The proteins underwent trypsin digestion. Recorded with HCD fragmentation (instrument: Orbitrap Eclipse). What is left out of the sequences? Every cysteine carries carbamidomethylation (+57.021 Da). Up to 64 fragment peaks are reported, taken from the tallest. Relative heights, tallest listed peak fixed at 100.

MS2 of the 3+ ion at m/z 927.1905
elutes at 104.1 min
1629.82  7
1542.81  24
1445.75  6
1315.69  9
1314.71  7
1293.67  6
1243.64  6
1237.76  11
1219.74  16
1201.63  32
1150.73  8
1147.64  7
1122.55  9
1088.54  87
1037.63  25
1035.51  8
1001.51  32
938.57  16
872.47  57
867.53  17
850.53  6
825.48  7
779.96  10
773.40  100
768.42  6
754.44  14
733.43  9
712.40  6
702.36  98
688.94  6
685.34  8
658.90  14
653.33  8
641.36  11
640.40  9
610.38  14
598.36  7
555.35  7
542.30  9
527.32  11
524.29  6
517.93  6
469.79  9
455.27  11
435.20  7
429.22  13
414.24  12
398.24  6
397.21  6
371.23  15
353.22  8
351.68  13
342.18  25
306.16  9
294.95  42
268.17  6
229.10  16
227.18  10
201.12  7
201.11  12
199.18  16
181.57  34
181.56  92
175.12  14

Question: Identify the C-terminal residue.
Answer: Arginine, symbol R.

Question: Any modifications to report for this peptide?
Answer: Yes, the peptide is modified: acetylation on K24.

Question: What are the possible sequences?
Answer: IISGLGVGGIAVLSPMLISEVAPK[Acetyl]EMR 99%

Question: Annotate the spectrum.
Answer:
ion	m/z
y1	175.12
y2	306.16
y3	435.20
y5	702.36
y5++	351.68
y6	773.40
y7	872.47
y8	1001.51
y9	1088.54
y10	1201.63
y11	1314.71
y12	1445.75
y13	1542.81
b2	227.18
b4	371.23
b7	640.40
b9	754.44
b10	867.53
b11	938.57
b12	1037.63
b13	1150.73
b14	1237.76
y5-NH3	685.34
b4-H2O	353.22
b14-H2O	1219.74
a2	199.18
internal PM-CO	201.11
internal IS	201.12
internal PM	229.10
internal PK[Acetyl]	268.17
internal PML	342.18
internal PK[Acetyl]E	397.21
internal LSPM	429.22
internal PMLI	455.27
internal PMLIS	542.30

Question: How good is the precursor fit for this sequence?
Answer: Theoretical m/z = 927.1869, thus error = +3.9 ppm.

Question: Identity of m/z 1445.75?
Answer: m/z 1445.75 is labelled y12, which refers to the last 12 residues (MLISEVAPKEMR), charge 1+.